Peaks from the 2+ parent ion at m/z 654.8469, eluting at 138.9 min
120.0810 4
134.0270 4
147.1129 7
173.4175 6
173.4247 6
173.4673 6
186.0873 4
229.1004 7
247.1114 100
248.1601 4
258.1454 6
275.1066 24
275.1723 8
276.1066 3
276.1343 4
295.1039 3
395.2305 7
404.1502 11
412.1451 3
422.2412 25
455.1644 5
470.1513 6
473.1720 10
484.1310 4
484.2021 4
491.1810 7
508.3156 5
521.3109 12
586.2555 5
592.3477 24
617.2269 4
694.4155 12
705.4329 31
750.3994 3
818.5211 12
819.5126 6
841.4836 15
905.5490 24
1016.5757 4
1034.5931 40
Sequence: C(cm)IESLIAVFQK
Confidence: firm
Calculated monoisotopic mass: 1307.6795 Da | Mass error: -0.2 ppm | Intensity explained: 76% | Cleavages seen: 9 of 10 | Species: Mus musculus | Measured neutral mass: 1307.679 Da | Residues the ladder does not order: C1-I2
Identified fragments: 120.08 is immonium F | 134.03 is a1 | 147.11 is y1 | 247.11 is a2 | 258.15 is y2-NH3 | 275.11 is b2 | 275.17 is y2 | 276.13 is internal FQ | 404.15 is b3 | 422.24 is y3 | 473.17 is b4-H2O | 491.18 is b4 | 521.31 is y4 | 586.26 is b5-H2O | 592.35 is y5 | 705.43 is y6 | 818.52 is y7 | 905.55 is y8 | 1016.58 is y9-H2O | 1034.59 is y9

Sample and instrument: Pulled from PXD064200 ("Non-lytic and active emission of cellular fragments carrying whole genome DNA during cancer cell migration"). Biological source: Mus musculus. Enzyme: trypsin. Acquired on Orbitrap Fusion.